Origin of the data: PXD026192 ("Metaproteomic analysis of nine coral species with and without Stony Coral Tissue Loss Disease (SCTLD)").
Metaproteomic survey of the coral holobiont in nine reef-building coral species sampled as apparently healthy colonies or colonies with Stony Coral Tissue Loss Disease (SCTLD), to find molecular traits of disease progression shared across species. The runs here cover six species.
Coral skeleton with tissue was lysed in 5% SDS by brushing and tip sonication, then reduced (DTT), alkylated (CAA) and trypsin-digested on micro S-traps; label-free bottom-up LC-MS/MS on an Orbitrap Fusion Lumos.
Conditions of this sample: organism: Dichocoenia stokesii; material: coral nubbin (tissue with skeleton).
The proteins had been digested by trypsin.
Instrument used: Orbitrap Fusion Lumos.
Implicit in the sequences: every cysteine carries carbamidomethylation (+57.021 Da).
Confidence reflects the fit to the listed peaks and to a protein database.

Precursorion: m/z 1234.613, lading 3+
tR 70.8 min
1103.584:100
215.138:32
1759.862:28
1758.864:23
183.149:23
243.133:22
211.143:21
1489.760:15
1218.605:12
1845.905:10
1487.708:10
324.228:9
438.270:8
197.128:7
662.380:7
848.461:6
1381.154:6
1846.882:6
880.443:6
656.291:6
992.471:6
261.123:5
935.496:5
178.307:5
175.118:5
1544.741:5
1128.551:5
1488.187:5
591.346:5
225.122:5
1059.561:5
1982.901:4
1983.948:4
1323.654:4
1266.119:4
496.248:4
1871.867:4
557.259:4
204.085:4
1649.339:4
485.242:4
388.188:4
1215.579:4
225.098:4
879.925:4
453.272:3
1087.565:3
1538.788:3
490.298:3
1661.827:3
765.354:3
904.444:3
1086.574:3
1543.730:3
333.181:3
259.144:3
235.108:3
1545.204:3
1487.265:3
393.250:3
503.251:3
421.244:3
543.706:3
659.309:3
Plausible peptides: no confident match
Measured neutral mass: 3700.817 Da